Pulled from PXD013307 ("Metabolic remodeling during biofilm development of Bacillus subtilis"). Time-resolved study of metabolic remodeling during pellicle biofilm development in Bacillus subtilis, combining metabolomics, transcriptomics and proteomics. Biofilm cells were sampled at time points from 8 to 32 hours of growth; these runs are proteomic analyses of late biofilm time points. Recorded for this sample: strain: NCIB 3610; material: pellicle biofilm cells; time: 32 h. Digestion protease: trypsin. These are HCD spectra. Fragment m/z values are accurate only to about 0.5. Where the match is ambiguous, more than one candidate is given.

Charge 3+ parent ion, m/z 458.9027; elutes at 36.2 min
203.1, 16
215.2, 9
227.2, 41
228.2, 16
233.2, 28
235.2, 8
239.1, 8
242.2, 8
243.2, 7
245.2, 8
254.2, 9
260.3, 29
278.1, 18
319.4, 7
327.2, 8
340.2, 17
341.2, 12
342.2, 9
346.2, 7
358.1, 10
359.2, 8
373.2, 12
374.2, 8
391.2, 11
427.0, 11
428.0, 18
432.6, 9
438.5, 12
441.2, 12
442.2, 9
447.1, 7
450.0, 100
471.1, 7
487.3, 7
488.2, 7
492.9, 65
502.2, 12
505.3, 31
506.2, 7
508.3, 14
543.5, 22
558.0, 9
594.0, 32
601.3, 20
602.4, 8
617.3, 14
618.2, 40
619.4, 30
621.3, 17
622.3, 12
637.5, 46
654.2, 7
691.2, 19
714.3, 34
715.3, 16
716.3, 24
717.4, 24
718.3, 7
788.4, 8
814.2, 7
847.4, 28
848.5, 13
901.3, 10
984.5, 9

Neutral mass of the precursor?
1373.686 Da, calculated as (m/z − 1.00728) × 3.

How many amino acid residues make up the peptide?
Residues: 12.

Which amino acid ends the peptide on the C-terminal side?
K, that is, lysine.

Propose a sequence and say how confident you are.
  TSTTHMVDEILK, 0.99

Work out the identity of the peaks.
y2 (260.3), y3 (373.2), y4 (502.2), y5 (617.3), y6 (716.3), y7 (847.4), y8 (984.5), y8++ (492.9), y9++ (543.5), y10++ (594.0), y11++ (637.5), b4 (391.2), y2-H2O (242.2), y7 isotope (848.5)

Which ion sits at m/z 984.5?
m/z 984.5 is assigned as y8, that is, the last 8 residues (HMVDEILK), charge 1+.